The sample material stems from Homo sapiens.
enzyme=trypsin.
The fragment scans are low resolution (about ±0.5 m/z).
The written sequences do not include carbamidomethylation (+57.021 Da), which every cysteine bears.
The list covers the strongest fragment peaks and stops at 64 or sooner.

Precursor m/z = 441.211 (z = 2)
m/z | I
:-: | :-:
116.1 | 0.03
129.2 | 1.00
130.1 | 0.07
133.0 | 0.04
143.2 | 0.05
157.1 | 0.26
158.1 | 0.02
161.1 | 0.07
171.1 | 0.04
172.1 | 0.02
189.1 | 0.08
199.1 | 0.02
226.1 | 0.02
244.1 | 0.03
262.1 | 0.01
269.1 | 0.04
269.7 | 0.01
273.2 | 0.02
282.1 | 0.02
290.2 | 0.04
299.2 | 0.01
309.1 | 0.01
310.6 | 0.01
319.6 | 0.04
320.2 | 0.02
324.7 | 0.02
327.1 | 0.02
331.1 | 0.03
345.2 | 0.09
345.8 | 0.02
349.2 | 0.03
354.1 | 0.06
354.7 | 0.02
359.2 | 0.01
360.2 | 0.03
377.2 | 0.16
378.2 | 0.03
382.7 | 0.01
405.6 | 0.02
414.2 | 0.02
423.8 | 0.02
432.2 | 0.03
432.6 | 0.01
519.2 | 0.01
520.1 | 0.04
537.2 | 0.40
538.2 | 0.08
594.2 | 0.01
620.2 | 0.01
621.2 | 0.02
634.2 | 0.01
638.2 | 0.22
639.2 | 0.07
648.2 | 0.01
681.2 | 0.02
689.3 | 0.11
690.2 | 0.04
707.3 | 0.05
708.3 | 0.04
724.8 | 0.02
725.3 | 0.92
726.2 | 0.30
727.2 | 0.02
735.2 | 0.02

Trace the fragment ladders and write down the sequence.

Charge 2+ and m/z 441.211 put the neutral mass of the precursor at 880.407 Da.

The y ladder begins at 19.018 (water plus a proton) and is read from the C-terminus:
y? 189.1: +170.1 = a gap, perhaps A + V, or G + L/I
y? 290.2: +101.1 = T
y? 377.2: +87.0 = S
y? 537.2: +160.0 = C(+57.02)
y? 638.2: +101.0 = T
y? 725.3: +87.1 = S
Last y ion to MH+: 156.1 = a gap, perhaps R, or G + V

The b series goes from the N-terminus, and its starting value is a proton (1.007):
b? 157.1: +156.1 = a gap, perhaps R, or G + V
b? 244.1: +87.0 = S
b? 345.2: +101.1 = T

Reading, N- to C-terminus: [156.1]STCST[170.1] (unresolved stretches are given as masses).

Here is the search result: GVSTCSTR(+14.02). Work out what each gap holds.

The gap of 156.1 is GV, calculated 156.090.
The gap of 170.1 is R(+14.02), calculated 170.117.
Its calculated mass is 880.407 Da, and the precursor gives 880.407.

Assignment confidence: 0.90
Annotated peaks: {"129.2": "a(2)", "157.1": "b(2)", "171.1": "y(1)-H2O", "189.1": "y(1)", "226.1": "b(3)-H2O", "244.1": "b(3)", "269.1": "y(4) 2+", "273.2": "y(2)-NH3", "290.2": "y(2)", "319.6": "y(5) 2+", "327.1": "b(4)-H2O", "345.2": "b(4)", "360.2": "y(3)-NH3", "377.2": "y(3)", "378.2": "y(3) iso1", "432.2": "parent-H2O 2+", "520.1": "y(4)-NH3", "537.2": "y(4)", "538.2": "y(4) iso1", "638.2": "y(5)", "639.2": "y(5) iso1", "707.3": "y(6)-H2O", "725.3": "y(6)", "726.2": "y(6) iso1"}